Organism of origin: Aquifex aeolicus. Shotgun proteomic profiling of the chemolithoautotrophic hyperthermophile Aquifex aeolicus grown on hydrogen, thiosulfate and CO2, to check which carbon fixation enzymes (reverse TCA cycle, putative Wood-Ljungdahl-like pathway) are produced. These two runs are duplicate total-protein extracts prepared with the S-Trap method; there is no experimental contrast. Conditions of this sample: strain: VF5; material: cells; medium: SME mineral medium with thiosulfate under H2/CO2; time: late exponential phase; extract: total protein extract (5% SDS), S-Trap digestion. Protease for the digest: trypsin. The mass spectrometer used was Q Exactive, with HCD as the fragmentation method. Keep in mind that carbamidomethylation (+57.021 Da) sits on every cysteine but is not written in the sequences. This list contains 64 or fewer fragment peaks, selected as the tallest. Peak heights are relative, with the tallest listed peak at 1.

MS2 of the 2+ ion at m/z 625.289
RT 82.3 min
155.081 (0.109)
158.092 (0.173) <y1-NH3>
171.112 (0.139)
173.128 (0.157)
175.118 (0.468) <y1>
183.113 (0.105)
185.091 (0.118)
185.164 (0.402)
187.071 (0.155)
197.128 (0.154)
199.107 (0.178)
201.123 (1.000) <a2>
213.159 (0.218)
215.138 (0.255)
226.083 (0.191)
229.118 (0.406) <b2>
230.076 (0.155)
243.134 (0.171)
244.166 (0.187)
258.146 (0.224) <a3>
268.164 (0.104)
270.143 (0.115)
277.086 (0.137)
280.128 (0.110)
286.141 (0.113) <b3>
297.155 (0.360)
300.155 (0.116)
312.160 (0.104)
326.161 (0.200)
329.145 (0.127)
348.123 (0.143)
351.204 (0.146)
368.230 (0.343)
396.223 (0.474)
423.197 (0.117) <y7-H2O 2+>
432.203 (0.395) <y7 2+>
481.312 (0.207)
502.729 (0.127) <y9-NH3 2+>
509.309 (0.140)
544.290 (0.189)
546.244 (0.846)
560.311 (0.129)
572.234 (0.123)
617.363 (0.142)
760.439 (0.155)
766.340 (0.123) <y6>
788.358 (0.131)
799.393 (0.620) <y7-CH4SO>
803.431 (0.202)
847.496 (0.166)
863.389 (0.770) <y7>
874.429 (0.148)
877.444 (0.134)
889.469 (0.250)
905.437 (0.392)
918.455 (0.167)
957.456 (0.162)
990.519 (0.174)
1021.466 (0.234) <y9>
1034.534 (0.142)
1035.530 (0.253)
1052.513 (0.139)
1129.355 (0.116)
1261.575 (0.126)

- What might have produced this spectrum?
  1) DIGTPSEDLM(+15.99)R (very strong, 99%)

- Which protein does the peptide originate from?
  Uncharacterized protein aq_935 (aq_935, O67076), residues 137 to 147.

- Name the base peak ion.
  Identity of m/z 201.123: a2 - the first 2 residues (DI), charge 1+, minus CO.

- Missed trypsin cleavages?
  It has none.